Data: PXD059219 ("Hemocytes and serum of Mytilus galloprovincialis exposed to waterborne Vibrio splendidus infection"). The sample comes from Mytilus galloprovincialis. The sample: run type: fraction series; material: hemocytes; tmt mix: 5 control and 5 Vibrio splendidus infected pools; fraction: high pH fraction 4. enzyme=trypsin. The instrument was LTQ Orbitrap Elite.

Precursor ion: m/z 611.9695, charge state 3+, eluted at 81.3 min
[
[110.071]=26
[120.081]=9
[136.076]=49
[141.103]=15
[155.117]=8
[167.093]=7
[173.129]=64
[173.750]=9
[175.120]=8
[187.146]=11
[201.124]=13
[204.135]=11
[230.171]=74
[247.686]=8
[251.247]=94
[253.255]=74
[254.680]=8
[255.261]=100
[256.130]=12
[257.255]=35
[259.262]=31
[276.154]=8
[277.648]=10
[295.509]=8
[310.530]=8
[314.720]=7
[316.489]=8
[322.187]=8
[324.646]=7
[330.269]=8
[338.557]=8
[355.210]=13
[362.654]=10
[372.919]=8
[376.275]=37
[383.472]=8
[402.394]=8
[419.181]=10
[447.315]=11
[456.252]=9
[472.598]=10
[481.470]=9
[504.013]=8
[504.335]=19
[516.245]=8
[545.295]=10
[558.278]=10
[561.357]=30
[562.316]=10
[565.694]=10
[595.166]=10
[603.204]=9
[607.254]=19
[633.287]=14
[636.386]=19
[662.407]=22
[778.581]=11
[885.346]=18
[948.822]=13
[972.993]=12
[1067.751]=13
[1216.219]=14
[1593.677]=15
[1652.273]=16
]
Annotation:
- 376.275: y1
- 447.315: y2
- 504.335: y3
- 561.357: y4
- 662.407: y5
- 607.254: b3
- 885.346: b5
- 136.076: Imm-Y
- 230.171: whole tag
Proposed peptide: (tmt)-GC(cam)C(cam)YDSSITGGAK(tmt)
Probability: 99%
Mods: a TMT 6/10/11-plex tag on the N-terminus, carbamidomethylation on C2, carbamidomethylation on C3 and a TMT 6/10/11-plex tag on K13
Molecular formula: C70[13C]8H126N18[15N]2O26S2
Precursor error: +3.5 ppm
Explained intensity: 23%
Cleavages seen: 7 of 12
Source protein: P-type domain-containing protein (MGAL_10B015220, A0A8B6D9K2)
Position in protein: 46-58
Protein's organism: Mytilus galloprovincialis
Precursor neutral mass: 1832.887 Da